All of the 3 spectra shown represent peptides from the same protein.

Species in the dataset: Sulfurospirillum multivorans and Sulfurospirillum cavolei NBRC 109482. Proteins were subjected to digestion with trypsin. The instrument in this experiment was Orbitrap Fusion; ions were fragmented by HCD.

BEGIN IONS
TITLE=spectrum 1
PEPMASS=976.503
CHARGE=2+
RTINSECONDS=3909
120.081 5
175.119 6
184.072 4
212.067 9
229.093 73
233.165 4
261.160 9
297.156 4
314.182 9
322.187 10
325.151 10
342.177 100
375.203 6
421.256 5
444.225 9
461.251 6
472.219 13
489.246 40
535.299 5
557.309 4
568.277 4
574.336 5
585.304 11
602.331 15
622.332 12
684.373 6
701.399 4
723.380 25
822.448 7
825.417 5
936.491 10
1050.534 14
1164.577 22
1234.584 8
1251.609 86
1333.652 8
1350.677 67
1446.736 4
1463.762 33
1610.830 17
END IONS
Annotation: 175.12 -> y_1; 322.19 -> y_2; 421.26 -> y_3; 535.30 -> y_4; 622.33 -> y_5; 723.38 -> y_6; 822.45 -> y_7; 936.49 -> y_8; 1050.53 -> y_9; 1164.58 -> y_10; 1251.61 -> y_11; 1350.68 -> y_12; 1463.76 -> y_13; 1610.83 -> y_14; 229.09 -> b_2; 342.18 -> b_3; 489.25 -> b_4; 602.33 -> b_5; 701.40 -> b_6; 1234.58 -> y_11-NH3; 1333.65 -> y_12-NH3; 1446.74 -> y_13-NH3; 212.07 -> b_2-NH3; 325.15 -> b_3-NH3; 472.22 -> b_4-NH3; 585.30 -> b_5-NH3; 684.37 -> b_6-NH3; 314.18 -> a_3; 461.25 -> a_4; 574.34 -> a_5; 233.17 -> int. LF-CO; 261.16 -> int. LF; 375.20 -> int. NLF; 120.08 -> immonium F
Sequences that fit:
1) NNLFIVSNNNVTSNVFR - 0.99

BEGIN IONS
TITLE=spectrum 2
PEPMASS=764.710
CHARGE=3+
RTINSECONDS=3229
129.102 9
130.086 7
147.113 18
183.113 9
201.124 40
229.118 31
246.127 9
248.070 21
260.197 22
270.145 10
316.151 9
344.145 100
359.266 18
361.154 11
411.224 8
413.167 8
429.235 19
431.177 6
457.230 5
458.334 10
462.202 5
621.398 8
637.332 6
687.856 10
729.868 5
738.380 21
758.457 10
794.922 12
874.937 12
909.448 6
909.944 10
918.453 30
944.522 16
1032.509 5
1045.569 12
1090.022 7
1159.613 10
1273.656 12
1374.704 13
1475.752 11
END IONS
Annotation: 147.11 -> y_1; 260.20 -> y_2; 359.27 -> y_3; 458.33 -> y_4; 621.40 -> y_5; 758.46 -> y_6; 944.52 -> y_8; 1045.57 -> y_9; 1159.61 -> y_10; 1273.66 -> y_11; 637.33 -> y_11++; 1374.70 -> y_12; 687.86 -> y_12++; 1475.75 -> y_13; 738.38 -> y_13++; 794.92 -> y_14++; 874.94 -> y_15++; 918.45 -> y_16++; 1032.51 -> y_18++; 1090.02 -> y_19++; 229.12 -> b_2; 344.15 -> b_3; 457.23 -> b_4; 129.10 -> y_1-H2O; 130.09 -> y_1-NH3; 729.87 -> y_13-NH3++; 909.45 -> y_16-H2O++; 909.94 -> y_16-NH3++; 201.12 -> a_2; 316.15 -> a_3; 429.24 -> a_4; 248.07 -> int. SC[+57.0215]; 361.15 -> int. ISC[+57.0215]; 431.18 -> int. DDIS; 462.20 -> int. SC[+57.0215]LT
Sequences that fit:
1) IDDISC[+57.0215]LTTNNTGEHYVVLK - 0.99

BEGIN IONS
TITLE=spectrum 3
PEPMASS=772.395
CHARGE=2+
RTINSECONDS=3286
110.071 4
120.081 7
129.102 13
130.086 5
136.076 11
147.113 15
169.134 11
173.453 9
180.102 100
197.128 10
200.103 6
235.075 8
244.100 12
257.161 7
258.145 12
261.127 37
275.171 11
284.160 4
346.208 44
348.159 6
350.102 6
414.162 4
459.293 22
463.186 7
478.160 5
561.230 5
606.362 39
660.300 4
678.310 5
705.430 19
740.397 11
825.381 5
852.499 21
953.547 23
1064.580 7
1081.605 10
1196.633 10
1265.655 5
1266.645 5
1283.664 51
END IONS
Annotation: 147.11 -> y_1; 275.17 -> y_2; 346.21 -> y_3; 459.29 -> y_4; 606.36 -> y_5; 705.43 -> y_6; 852.50 -> y_7; 953.55 -> y_8; 1081.61 -> y_9; 1196.63 -> y_10; 1283.66 -> y_11; 261.13 -> b_2; 348.16 -> b_3; 463.19 -> b_4; 129.10 -> y_1-H2O; 130.09 -> y_1-NH3; 257.16 -> y_2-H2O; 258.15 -> y_2-NH3; 1064.58 -> y_9-NH3; 1265.66 -> y_11-H2O; 1266.65 -> y_11-NH3; 197.13 -> b_2-CH4SO; 284.16 -> b_3-CH4SO; 740.40 -> precursor-CH4SO++; 200.10 -> int. AQ; 235.08 -> int. M[+15.9949]S; 350.10 -> int. M[+15.9949]SD; 478.16 -> int. M[+15.9949]SDQ; 120.08 -> immonium F
Sequences that fit:
1) IM[+15.9949]SDQTFVFIAQK - 0.99

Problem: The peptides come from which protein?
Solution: Periplasmic protein (SMUL_1845, A0AA86ALM4, Sulfurospirillum multivorans).

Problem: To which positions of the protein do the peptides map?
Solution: NNLFIVSNNNVTSNVFR (26-42), IDDISCLTTNNTGEHYVVLK (43-62), IMSDQTFVFIAQK (70-82).

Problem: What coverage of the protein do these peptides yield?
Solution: Of 91 residues, they cover 50 (55%).